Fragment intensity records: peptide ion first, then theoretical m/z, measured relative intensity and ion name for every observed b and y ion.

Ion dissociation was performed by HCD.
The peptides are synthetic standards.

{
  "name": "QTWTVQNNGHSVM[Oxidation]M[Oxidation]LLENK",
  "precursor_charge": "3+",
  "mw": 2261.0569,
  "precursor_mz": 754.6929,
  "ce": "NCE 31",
  "MZ": [147.113,230.114,261.156,390.198,416.193,503.282,702.834,759.856,823.885,873.419,910.437,923.943,1009.506,1016.983],
  "y": [60,55,100,59,9,43,14,38,40,75,34,46,18,50],
  "assignment": ["y1","b2","y2","y3","b3","y4","y12++","y13++","y14++","y15++","y7","y16++","y8","y17++"]
}

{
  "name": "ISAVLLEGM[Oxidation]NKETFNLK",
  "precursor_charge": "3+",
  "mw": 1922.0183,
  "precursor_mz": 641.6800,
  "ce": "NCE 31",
  "MZ": [147.113,201.123,260.197,261.158,272.160,371.229,374.240,484.313,521.308,599.300,622.356,663.822,720.364,775.400,776.906,826.440,861.958,879.493,905.474,1197.593,1326.636,1439.720],
  "y": [24,67,13,3,21,35,9,9,3,28,12,36,73,2,100,38,51,3,77,13,11,3],
  "assignment": ["y1","b2","y2","y4++","b3","b4","y3","b5","y4","y10++","y5","y11++","y12++","b14++","y13++","y14++","y15++","y7","y16++","y10","y11","y12"]
}

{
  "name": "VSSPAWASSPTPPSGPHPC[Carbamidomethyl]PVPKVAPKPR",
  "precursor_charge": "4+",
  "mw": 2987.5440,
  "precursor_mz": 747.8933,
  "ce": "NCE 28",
  "MZ": [175.119,249.163,272.172,274.140,284.682,334.216,446.790,497.319,544.851,568.357,607.670,628.309,640.021,667.425,673.392,673.703,699.346,706.054,735.065,764.076,787.755,790.448,795.520,818.959,849.781,862.475,892.573,905.811,906.467,911.001,959.528,1010.051,1058.578,1088.694,1102.094,1145.610,1181.128,1345.777],
  "y": [2,1,1,1,1,1,13,8,1,6,4,5,100,7,11,5,5,22,14,7,7,3,1,4,4,5,15,2,2,18,52,8,16,2,4,4,1,1],
  "assignment": ["y1","y4++","y2","b3","y5++","y6++","y8++","y4","y10++","y5","y17+++","b6","y18+++","y6","y12++","y19+++","b7","y20+++","y21+++","y22+++","y23+++","y14++","y7","y15++","y24+++","y16++","y8","y26+++","b27+++","y17++","y18++","y19++","y20++","y10","y21++","y22++","y23++","y12"]
}

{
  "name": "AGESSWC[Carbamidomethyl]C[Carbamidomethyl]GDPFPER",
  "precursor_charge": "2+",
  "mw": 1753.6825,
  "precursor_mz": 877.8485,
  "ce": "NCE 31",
  "MZ": [129.066,175.119,258.108,304.162,345.140,401.214,432.173,489.211,548.283,569.226,618.252,645.336,662.266,705.782,749.298,760.362,778.282,817.384,842.330,938.313,977.415,995.335,1110.362,1137.445,1323.525,1354.483,1410.557,1497.589],
  "y": [5,8,8,2,4,46,3,1,3,3,3,100,4,1,1,3,2,13,1,1,27,1,9,48,19,3,11,5],
  "assignment": ["b2","y1","b3","y2","b4","y3","b5","y8++","y4","y9++","b6","y5","y10++","y11++","y12++","y6","b7","y7","y14++","b8","y8","b9","b10","y9","y10","b12","y11","y12"]
}

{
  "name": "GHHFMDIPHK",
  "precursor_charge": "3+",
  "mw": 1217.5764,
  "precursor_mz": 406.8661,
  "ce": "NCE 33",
  "MZ": [147.113,166.577,191.116,195.088,240.111,247.658,284.172,305.631,332.147,363.145,370.692,381.224,419.687,468.213,479.215,494.309,512.755,609.336,725.282,740.376,838.366,887.444],
  "y": [17,2,10,25,5,4,36,5,52,39,1,100,4,1,35,9,4,17,31,5,7,1],
  "assignment": ["y1","b3++","y3++","b2","b4++","y4++","y2","b5++","b3","b6++","y6++","y3","b7++","b8++","b4","y4","y8++","y5","b6","y6","b7","y7"]
}

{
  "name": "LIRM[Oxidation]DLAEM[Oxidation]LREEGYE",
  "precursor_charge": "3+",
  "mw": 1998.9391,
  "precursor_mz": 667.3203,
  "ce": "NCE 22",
  "MZ": [148.060,227.175,311.124,323.173,368.145,379.715,415.234,448.211,479.755,497.188,521.729,553.273,586.250,609.815,621.769,626.230,645.339,687.865,752.387,758.423,782.332,816.908,829.460,845.419,887.393,895.416,926.950,958.503,1042.451,1105.538,1171.494,1242.531],
  "y": [74,1,15,2,6,3,4,1,6,1,2,10,3,3,1,1,3,6,5,3,6,25,5,80,2,9,100,2,3,1,2,1],
  "assignment": ["y1","b2","y2","b5++","y3","b6++","b7++","y7++","b8++","y4","y8++","b9++","y9++","b10++","y10++","y5","b5","b11++","b12++","b6","y6","b13++","b7","b14++","y14++","y7","b15++","b8","y8","b9","y9","y10"]
}

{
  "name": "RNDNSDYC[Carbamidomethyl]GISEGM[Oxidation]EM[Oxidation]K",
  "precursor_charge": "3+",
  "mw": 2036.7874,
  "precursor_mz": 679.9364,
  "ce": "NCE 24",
  "MZ": [147.113,294.148,351.644,386.178,422.165,423.191,433.175,478.707,500.221,507.218,513.191,541.701,570.226,587.233,598.243,627.248,641.759,668.765,702.280,734.792,756.290,843.322,865.344,956.406,1013.428,1025.374,1082.396,1173.458,1195.480,1282.512],
  "y": [3,3,1,1,15,3,8,3,3,4,6,19,3,13,9,34,10,2,44,1,20,100,36,7,28,19,68,6,16,2],
  "assignment": ["y1","y2","b6++","b3","y7++","y3","b7++","y8++","b4","y9++","b8++","b9++","y4","y10++","b10++","y5","b11++","y11++","b6","b13++","y6","y7","b7","y8","y9","b8","b9","y10","b10","b11"]
}

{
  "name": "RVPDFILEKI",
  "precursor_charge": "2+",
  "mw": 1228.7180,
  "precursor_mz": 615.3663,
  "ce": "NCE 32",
  "MZ": [132.102,256.177,260.197,364.708,389.239,421.250,468.257,485.771,502.324,728.409,762.476,841.493,970.536,1098.631],
  "y": [4,6,42,6,10,3,28,2,6,57,2,56,100,6],
  "assignment": ["y1","b2","y2","b6++","y3","b7++","b4","b8++","y4","b6","y6","b7","b8","b9"]
}

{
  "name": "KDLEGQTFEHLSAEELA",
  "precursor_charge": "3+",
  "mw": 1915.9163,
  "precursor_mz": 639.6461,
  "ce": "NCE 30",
  "MZ": [203.139,244.129,357.213,486.256,543.277,593.280,649.822,693.338,728.857,772.384,793.378,857.900,914.442,919.452,1048.495,1185.553,1298.638],
  "y": [19,4,2,4,1,14,13,18,14,2,55,100,5,2,3,3,1],
  "assignment": ["y2","b2","b3","b4","b5","b10++","b11++","b12++","b13++","b7","b14++","b15++","b16++","b8","b9","b10","b11"]
}

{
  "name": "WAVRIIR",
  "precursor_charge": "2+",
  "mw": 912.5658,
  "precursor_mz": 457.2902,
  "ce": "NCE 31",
  "MZ": [175.119,258.124,279.198,288.203,328.732,357.192,364.250,401.287,513.293,626.377,656.457,727.494,739.461],
  "y": [100,31,4,13,10,2,11,17,13,17,5,5,39],
  "assignment": ["y1","b2","y4++","y2","y5++","b3","y6++","y3","b4","b5","y5","y6","b6"]
}

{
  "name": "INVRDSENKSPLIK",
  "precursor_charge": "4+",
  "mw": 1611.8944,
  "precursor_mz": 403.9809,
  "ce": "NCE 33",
  "MZ": [147.113,187.144,228.134,235.670,260.197,279.186,343.234,373.281,400.255,462.596,470.334,489.604,500.611,508.293,528.775,557.366,572.291,620.818,685.461,799.504,814.405,928.448,1056.543],
  "y": [100,38,12,20,47,5,4,14,12,9,61,3,19,5,6,41,18,12,9,5,4,5,3],
  "assignment": ["y1","y3++","b2","y4++","y2","y5++","y6++","y3","y7++","y12+++","y4","b13+++","y13+++","y9++","b9++","y5","b10++","b11++","y6","y7","b7","b8","b9"]
}

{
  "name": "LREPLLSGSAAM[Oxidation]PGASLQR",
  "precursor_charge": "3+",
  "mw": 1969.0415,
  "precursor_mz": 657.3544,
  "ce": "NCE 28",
  "MZ": [175.119,270.192,303.178,361.732,364.706,399.235,405.248,416.262,433.758,438.224,473.742,477.274,496.288,503.294,512.793,548.311,574.331,581.288,609.372,621.829,631.352,698.866,722.456,728.405,734.385,809.488,866.509,875.440,946.477,953.541,1017.515,1024.579,1095.616,1104.547,1161.568,1242.651,1248.600],
  "y": [2,1,1,1,27,1,1,1,1,7,1,5,1,5,7,15,4,1,5,8,7,1,9,100,1,4,3,12,8,5,1,9,12,1,1,8,1],
  "assignment": ["y1","b2","y2","b6++","y7++","b3","b7++","y3","b8++","y8++","y9++","b9++","b4","y4","b10++","b11++","y5","y12++","b5","b12++","y6","b14++","b6","y7","b15++","b7","b8","y8","y9","b9","y10","b10","b11","y11","y12","b12","y13"]
}